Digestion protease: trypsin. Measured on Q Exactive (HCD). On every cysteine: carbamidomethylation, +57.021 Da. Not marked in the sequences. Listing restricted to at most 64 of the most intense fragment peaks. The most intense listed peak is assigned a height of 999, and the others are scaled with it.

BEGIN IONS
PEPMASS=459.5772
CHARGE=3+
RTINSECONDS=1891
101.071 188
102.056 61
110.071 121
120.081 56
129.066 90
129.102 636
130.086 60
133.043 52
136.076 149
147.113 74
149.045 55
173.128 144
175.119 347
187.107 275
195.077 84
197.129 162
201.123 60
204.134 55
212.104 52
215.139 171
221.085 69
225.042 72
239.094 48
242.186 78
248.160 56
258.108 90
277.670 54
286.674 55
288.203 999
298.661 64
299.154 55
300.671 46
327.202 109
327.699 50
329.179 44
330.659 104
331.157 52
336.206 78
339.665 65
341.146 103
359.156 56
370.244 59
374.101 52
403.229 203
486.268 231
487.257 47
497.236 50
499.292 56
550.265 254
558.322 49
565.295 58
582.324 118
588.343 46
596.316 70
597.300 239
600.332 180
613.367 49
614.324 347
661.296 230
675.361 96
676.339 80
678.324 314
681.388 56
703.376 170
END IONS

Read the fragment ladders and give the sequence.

The precursor at m/z 459.5772 with charge 3+ has a neutral mass of 1375.710 Da.

y ladder, starting at 19.018 for water plus a proton, read from the C-terminus:
y1 175.119: +156.101 = R
y2 288.203: +113.084 = L/I
y3 403.229: +115.026 = D
y4 550.265: +147.036 = M(+15.99)
y5 678.324: +128.059 = Q
Gap from the last y ion to MH+: 698.39 = unidentified residues

The b-ion series, read from the N-terminus, with a start of 1.007 (one proton):
b2 242.186: +241.179 = tentatively K + L/I, order unknown
b3 370.244: +128.058 = Q
b4 499.292: +129.048 = E
b5 600.332: +101.040 = T

Given the precursor mass, the b ion at 600.332 and the y ion at 678.324 break bonds that are 99.07 apart: V

From these steps alone: {241.179}QETVQM(+15.99)DLR. Any L could be I.

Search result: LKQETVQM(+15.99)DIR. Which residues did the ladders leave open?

241.179 Da is LK, whose residues add up to 241.179.
The peptide's calculated mass is 1375.713 Da.

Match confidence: 99%
Fragment matches: 288.203: y2, 614.324: y5-CH4SO, 175.119: y1, 678.324: y5, 550.265: y4, 486.268: y4-CH4SO, 661.296: y5-NH3, 403.229: y3, 101.071: imm. Q, 600.332: b5, 582.324: b5-H2O, 330.659: y5-H2O 2+, 341.146: int. QET-H2O, 242.186: b2, 339.665: y5 2+, 102.056: imm. E, 370.244: b3, 359.156: int. QET, 681.388: b6-H2O, 499.292: b4, 300.671: b5 2+